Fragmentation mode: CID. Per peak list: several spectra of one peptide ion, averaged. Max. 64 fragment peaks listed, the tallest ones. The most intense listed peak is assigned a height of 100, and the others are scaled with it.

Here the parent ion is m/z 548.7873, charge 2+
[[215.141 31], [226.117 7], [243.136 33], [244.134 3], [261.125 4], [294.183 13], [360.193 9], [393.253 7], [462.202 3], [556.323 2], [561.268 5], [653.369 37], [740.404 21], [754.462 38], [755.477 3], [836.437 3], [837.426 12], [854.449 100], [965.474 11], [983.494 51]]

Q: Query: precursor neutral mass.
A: 1095.560 Da, which is the difference m/z − 1.00728 multiplied by 2.

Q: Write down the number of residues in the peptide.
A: The peptide has 9 residues.

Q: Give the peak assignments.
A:
y2 +FK	294.18
y3 +V	393.25
y4 +Y	556.32
y5 +P	653.37
y6 +S	740.40
y7 +N	854.45
y8 +E	983.49
b2 +IE	243.14
y7-H2O	836.44
y7-NH3	837.43
y8-H2O	965.47
a2	215.14
PY internal	261.13
PYV internal	360.19
NSPY internal	462.20
b2 13C	244.13

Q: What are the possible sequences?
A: IENSPYVFK
Estimated confidence: 0.99